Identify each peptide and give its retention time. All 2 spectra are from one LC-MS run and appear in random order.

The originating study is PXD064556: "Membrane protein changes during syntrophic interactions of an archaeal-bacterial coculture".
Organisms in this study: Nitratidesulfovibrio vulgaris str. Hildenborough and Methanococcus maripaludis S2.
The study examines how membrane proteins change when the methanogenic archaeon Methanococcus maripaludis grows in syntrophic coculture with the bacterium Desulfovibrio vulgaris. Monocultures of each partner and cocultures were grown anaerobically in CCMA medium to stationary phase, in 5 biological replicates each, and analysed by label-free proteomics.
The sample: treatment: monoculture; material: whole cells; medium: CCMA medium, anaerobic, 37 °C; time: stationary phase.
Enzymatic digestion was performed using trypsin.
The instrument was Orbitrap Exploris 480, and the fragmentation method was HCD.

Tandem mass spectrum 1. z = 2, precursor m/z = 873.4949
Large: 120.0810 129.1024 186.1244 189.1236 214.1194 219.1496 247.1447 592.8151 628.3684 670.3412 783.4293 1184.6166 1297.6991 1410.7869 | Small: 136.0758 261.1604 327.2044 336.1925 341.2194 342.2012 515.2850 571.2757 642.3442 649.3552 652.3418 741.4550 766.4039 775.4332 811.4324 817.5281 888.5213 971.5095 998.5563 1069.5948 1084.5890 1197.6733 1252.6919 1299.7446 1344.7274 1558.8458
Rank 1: NVLEDVIKSADLIFVA, probability 0.99
Peaks accounted for:
120.0810	imm F
186.1244	a2
189.1236	y2
214.1194	b2
219.1496	FV-CO internal
247.1447	FV internal
261.1604	IF internal
327.2044	b3
336.1925	y3
342.2012	VLE internal
571.2757	b5
592.8151	b11 2+
642.3442	a6
649.3552	b12 2+
652.3418	b6-H2O
670.3412	b6
766.4039	b7-NH3
783.4293	b7
998.5563	b9
1069.5948	b10
1184.6166	b11
1297.6991	b12
1410.7869	b13
tR = 56.5 min

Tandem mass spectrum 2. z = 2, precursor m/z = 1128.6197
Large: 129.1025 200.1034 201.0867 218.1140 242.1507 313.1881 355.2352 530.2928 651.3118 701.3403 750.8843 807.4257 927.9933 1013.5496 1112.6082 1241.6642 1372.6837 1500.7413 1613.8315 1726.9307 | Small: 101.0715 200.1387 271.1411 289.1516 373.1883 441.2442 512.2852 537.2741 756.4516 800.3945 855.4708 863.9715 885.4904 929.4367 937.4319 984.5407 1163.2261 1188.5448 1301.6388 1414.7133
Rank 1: LAKPQFAEQVEMQLIQLAQA, probability 0.90
Peaks accounted for:
101.0715	imm Q
200.1034	y2-H2O
200.1387	AK internal
201.0867	y2-NH3
218.1140	y2
242.1507	QL internal
271.1411	y3-H2O
289.1516	y3
313.1881	QLA internal
355.2352	QLI internal
373.1883	PQF internal
530.2928	y5
750.8843	b13 2+
756.4516	b7
807.4257	b14 2+
855.4708	b15-NH3 2+
863.9715	b15 2+
885.4904	b8
927.9933	b16 2+
984.5407	b17 2+
1013.5496	b9
1112.6082	b10
1241.6642	b11
1372.6837	b12
1500.7413	b13
1613.8315	b14
1726.9307	b15
tR = 50.8 min